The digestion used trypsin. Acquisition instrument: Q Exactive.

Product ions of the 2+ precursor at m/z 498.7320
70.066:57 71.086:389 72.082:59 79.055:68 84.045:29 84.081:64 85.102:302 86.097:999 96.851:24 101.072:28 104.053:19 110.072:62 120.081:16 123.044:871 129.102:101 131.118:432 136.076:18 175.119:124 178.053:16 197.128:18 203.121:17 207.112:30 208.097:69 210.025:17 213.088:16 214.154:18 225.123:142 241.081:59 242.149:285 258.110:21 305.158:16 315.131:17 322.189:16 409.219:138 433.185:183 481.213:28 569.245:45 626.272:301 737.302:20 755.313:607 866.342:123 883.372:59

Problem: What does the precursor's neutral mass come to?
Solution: 995.449 Da, obtained as 2 × (m/z − 1.00728).

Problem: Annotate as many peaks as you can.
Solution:
175.119,y1 +R
322.189,y2 +F
409.219,y3 +S
569.245,y4 +C[+57.0215]
626.272,y5 +G
755.313,y6 +E
883.372,y7 +Q
242.149,b2 +LQ
305.158,y2-NH3
737.302,y6-H2O
866.342,y7-NH3
433.185,y7-H2O 2+
225.123,b2-NH3
214.154,a2
258.110,int QE
315.131,int QEG
84.045,imm. E-H2O
86.097,imm. L/I
101.072,imm. Q
120.081,imm. F

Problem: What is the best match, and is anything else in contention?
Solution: LQEGC[+57.0215]SFR
Est. probability: 99%

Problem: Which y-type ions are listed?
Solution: y1, y2, y3, y4, y5, y6 and y7.

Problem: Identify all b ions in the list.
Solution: b2.

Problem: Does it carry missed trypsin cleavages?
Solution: Missed sites: 0.

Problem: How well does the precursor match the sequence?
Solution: Theoretical m/z 498.7320; mass error 0.0 ppm.